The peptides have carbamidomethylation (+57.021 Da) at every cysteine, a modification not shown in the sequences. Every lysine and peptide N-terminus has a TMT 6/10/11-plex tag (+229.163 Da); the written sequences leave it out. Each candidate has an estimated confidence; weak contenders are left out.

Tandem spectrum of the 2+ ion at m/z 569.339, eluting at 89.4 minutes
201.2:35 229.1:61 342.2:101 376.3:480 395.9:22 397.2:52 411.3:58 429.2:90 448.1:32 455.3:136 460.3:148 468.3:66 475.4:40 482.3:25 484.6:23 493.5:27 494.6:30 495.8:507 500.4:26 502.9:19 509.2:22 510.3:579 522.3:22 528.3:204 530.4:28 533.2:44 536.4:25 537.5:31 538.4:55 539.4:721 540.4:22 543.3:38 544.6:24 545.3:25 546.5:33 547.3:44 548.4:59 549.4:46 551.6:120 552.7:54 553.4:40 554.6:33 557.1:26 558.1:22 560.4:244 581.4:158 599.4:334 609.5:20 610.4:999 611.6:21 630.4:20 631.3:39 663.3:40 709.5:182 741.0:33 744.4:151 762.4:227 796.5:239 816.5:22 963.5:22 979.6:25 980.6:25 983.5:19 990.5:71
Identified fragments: 411.3 is y3, 539.4 is y4, 610.4 is y5, 528.3 is b4, 599.4 is b5, 963.5 is b8, 522.3 is y4-NH3, 510.3 is b4-H2O, 581.4 is b5-H2O, 709.5 is b6-H2O, 500.4 is a4, 560.4 is precursor-H2O(2+), 540.4 is y4 M+1, 611.6 is y5 M+1
Top candidate: LAGGAQHVR
Estimated confidence: very weak
Alternative assignments: nothing close
Observed mass: 1136.663 Da

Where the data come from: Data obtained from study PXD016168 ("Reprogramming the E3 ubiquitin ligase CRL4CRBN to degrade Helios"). Source species: Homo sapiens. Digestion of the proteins employed trypsin. The measurements used Orbitrap Fusion Lumos as the mass spectrometer and CID for fragmentation. Fragment masses are of low resolution, good to about 0.5 m/z.